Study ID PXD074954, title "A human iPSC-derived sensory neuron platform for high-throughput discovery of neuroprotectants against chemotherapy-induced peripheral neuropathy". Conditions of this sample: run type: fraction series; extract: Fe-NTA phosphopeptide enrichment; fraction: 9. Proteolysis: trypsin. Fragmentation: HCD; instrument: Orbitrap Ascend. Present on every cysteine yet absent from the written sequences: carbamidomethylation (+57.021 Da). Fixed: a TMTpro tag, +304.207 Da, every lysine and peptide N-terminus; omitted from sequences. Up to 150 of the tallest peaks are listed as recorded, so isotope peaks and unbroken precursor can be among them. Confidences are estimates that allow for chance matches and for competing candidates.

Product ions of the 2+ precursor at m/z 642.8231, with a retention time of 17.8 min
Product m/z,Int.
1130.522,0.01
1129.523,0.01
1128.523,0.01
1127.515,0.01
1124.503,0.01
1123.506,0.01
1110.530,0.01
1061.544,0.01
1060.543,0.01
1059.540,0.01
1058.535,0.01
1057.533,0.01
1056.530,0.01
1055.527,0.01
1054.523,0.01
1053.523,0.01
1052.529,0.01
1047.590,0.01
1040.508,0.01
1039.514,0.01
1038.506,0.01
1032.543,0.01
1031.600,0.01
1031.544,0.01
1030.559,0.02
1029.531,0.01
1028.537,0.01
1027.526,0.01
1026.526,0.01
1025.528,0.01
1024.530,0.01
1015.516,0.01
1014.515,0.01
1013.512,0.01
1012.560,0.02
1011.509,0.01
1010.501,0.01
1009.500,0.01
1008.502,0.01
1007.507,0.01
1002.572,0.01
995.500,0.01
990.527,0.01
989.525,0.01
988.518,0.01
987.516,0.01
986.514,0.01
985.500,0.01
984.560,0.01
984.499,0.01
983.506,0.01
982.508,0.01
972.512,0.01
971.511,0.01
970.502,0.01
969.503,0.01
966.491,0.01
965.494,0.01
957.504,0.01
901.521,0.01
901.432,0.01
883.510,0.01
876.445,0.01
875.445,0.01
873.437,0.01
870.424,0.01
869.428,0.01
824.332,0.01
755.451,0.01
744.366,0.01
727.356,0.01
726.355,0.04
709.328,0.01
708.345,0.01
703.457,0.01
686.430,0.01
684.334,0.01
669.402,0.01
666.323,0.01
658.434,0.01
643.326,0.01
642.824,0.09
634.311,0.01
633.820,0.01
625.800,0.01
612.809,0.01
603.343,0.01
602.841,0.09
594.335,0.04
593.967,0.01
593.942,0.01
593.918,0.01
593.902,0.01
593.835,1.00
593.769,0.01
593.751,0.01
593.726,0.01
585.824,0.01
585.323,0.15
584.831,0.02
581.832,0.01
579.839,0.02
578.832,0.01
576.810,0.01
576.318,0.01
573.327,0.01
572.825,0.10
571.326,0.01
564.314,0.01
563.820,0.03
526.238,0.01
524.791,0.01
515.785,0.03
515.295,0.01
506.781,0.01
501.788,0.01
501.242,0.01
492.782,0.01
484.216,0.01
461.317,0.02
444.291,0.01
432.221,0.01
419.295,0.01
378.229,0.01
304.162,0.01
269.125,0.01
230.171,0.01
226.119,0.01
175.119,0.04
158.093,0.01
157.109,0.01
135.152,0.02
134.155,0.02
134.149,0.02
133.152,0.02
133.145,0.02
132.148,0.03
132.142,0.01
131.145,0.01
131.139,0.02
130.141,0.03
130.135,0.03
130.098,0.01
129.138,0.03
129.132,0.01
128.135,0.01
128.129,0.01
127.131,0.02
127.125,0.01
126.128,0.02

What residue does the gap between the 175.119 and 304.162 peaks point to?
The difference is 129.043, which corresponds to glutamate (E), residue mass 129.043.

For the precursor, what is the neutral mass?
The neutral mass is 1283.632 Da, from (m/z − 1.00728) × 2.

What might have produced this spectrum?
  RPQS(+79.97)QER (prob. 0.99)

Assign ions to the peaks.
tag reporter = 126.128; tag reporter = 127.125; tag reporter = 127.131; tag reporter = 128.129; tag reporter = 128.135; tag reporter = 129.132; tag reporter = 129.138; tag reporter = 130.135; tag reporter = 130.141; tag reporter = 131.139; tag reporter = 131.145; tag reporter = 132.142; tag reporter = 132.148; tag reporter = 133.145; tag reporter = 133.152; tag reporter = 134.149; tag reporter = 134.155; tag reporter = 135.152; y1-H2O = 157.109; y1-NH3 = 158.093; y1 = 175.119; int. PQ = 226.119; y2 = 304.162; b4-H3PO4²⁺ = 378.229; y3 = 432.221; b1 = 461.317; y4-H3PO4 = 501.242; b6-H3PO4²⁺ = 506.781; parent-H3PO4²⁺ = 593.835; parent-H2O²⁺ = 633.820; parent-NH3²⁺ = 634.311; parent²⁺ = 642.824; parent²⁺ M+1 = 643.326; a3 = 658.434; b3-NH3 = 669.402; b3 = 686.430; y6-H3PO4 = 726.355; y6-H3PO4 M+1 = 727.356; b4-H3PO4 = 755.451; y6 = 824.332; b5-H3PO4 = 883.510; b6-H3PO4 = 1012.560; b6 = 1110.530

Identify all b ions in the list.
b1, b3 and b6.

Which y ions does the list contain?
y1, y2, y3 and y6.

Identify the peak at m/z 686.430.
Peak at m/z 686.430, assigned b3: the first 3 residues (RPQ), charge 1+.